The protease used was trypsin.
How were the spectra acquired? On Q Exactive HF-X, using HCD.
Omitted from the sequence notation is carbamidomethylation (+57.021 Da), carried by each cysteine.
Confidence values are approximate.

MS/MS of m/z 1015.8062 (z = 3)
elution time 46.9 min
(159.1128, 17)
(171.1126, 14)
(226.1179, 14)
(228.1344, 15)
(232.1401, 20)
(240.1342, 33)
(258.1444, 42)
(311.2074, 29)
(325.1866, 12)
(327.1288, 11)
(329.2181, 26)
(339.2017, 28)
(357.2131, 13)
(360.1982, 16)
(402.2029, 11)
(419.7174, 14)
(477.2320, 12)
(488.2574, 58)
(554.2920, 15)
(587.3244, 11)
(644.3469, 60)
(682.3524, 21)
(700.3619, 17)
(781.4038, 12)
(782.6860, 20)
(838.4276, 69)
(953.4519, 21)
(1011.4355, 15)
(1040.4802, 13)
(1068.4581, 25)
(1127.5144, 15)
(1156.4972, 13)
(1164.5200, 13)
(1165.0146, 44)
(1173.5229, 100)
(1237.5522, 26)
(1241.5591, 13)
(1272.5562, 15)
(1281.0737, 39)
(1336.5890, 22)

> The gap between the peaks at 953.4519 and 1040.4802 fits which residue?
The difference is 87.0283, which corresponds to serine (S), residue mass 87.0320.

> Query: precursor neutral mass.
3044.397 Da, found by subtracting 1.00728 from the m/z and multiplying the difference by 3.

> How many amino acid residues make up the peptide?
31 residues.

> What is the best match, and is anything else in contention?
LGSVQSGAPLNSNNYNSTNSSN(deam)GHGVGAQGR
Assignment confidence: very strong
Other candidates: none in contention

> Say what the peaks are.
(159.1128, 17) ?
(171.1126, 14) b2
(226.1179, 14) int(GAP)
(228.1344, 15) int(VQ)
(232.1401, 20) y2
(240.1342, 33) b3-H2O
(258.1444, 42) b3
(311.2074, 29) ?
(325.1866, 12) int(PLN)
(327.1288, 11) ?
(329.2181, 26) a4
(339.2017, 28) b4-H2O
(357.2131, 13) b4
(360.1982, 16) y3
(402.2029, 11) ?
(419.7174, 14) y9^2
(477.2320, 12) y10^2
(488.2574, 58) y5
(554.2920, 15) b6-H2O
(587.3244, 11) y6
(644.3469, 60) y7
(682.3524, 21) b8-H2O
(700.3619, 17) b8
(781.4038, 12) y8
(782.6860, 20) ?
(838.4276, 69) y9
(953.4519, 21) y10
(1011.4355, 15) y20^2
(1040.4802, 13) y11
(1068.4581, 25) y21^2
(1127.5144, 15) y12
(1156.4972, 13) ?
(1164.5200, 13) y23-H2O^2
(1165.0146, 44) y23-NH3^2
(1173.5229, 100) y23^2
(1237.5522, 26) y25^2
(1241.5591, 13) y13
(1272.5562, 15) y26-NH3^2
(1281.0737, 39) y26^2
(1336.5890, 22) y27-NH3^2

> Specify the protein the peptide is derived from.
Ribosome maturation protein SBDS, N-terminal (A0A0F7SKA2), residues 88 to 118.

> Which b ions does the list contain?
b2, b3, b4 and b8.